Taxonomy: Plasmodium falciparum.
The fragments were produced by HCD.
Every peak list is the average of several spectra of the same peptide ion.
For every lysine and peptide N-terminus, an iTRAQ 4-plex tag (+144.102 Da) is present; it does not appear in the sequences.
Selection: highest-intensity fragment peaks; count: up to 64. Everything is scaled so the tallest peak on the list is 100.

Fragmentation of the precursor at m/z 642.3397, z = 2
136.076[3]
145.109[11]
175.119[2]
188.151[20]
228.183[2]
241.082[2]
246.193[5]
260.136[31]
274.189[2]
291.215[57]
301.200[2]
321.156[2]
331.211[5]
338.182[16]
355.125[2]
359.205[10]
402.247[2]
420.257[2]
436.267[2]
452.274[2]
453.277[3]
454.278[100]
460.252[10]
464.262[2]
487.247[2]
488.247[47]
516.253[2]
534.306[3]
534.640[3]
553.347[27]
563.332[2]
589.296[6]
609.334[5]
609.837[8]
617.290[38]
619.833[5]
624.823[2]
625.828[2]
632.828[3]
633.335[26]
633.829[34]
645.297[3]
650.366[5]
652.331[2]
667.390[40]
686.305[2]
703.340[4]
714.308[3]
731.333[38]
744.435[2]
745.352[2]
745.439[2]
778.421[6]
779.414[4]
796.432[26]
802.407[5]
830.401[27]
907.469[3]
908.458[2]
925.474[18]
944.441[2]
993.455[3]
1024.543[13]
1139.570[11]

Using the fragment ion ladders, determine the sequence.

With m/z 642.3397 and charge 2+, the precursor has a neutral mass of 1282.665 Da.

y ladder, starting at 19.018 for water plus a proton, read from the C-terminus:
y1 291.215: +272.197 = K(+144.10)
y2 454.278: +163.063 = Y
y3 553.347: +99.069 = V
y4 667.390: +114.043 = N
y5 796.432: +129.042 = E
y6 925.474: +129.042 = E
y7 1024.543: +99.069 = V
Final y -> MH+: 259.13 = D with the terminal +144.10

With a proton (1.007) as the starting point, the b ladder from the N-terminus reads:
b1 260.136: +259.129 = D with the terminal +144.10
b2 359.205: +99.069 = V
b3 488.247: +129.042 = E
b4 617.290: +129.043 = E
b5 731.333: +114.043 = N
b6 830.401: +99.068 = V
MH+ - H2O - last b ion: 435.26 = a gap that could be K(+144.10) + Y

We match the spectrum to DVEENVYK, calculated mass 1282.665 Da.

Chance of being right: 99%
Fragment matches: {"Imm-Y": 136.076, "intact tag": 145.109, "b1+": 260.136, "y1-NH3+": 274.189, "y1+": 291.215, "a2+": 331.211, "b2+": 359.205, "y2-H2O+": 436.267, "y2+": 454.278, "a3+": 460.252, "b3+": 488.247, "y3+": 553.347, "a4+": 589.296, "b4+": 617.290, "precursor-H2O++": 633.335, "precursor-NH3++": 633.829, "y4-NH3+": 650.366, "y4+": 667.390, "a5+": 703.340, "b5-NH3+": 714.308, "b5+": 731.333, "y5-H2O+": 778.421, "y5-H2O+ iso1": 779.414, "y5+": 796.432, "a6+": 802.407, "b6+": 830.401, "y6-H2O+": 907.469, "y6-H2O+ iso1": 908.458, "y6+": 925.474, "y7+": 1024.543}